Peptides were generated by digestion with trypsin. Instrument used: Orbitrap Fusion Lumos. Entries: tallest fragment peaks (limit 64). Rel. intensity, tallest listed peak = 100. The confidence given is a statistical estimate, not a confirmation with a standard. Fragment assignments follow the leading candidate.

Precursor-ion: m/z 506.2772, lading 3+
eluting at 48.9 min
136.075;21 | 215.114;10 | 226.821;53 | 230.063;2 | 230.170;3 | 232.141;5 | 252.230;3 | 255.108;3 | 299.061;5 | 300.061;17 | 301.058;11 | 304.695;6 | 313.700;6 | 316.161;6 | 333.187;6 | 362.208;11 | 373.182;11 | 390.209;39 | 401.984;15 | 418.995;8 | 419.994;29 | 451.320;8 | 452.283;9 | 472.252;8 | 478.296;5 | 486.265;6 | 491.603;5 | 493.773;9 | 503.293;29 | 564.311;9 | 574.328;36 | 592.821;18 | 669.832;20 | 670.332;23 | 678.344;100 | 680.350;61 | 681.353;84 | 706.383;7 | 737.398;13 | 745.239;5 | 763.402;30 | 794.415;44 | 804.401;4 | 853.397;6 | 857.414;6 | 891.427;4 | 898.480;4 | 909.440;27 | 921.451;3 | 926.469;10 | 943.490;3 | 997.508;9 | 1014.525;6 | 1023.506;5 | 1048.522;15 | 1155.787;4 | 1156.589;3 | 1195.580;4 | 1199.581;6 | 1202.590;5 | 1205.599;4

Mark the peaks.
232.141,y2 +GR
333.187,y3 +T
390.209,y4 +G
503.293,y5 +I
574.328,y6 +A
737.398,y7 +Y
794.415,y8 +G
909.440,y9 +D
452.283,b1 +[TMTpro]-F
304.695,b2²⁺ +R
362.208,b3²⁺ +D
943.490,b5 +GY
472.252,b5²⁺
1014.525,b6 +A
564.311,b7²⁺ +I
592.821,b8²⁺ +G
215.114,y2-NH3
316.161,y3-NH3
373.182,y4-NH3
486.265,y5-NH3
891.427,y9-H2O
1048.522,y10-NH3
706.383,b3-NH3
763.402,b4-NH3
926.469,b5-NH3
997.508,b6-NH3
136.075,Imm-Y

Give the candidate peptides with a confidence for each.
  [TMTpro]-FRDGYAIGTGR, probability 0.99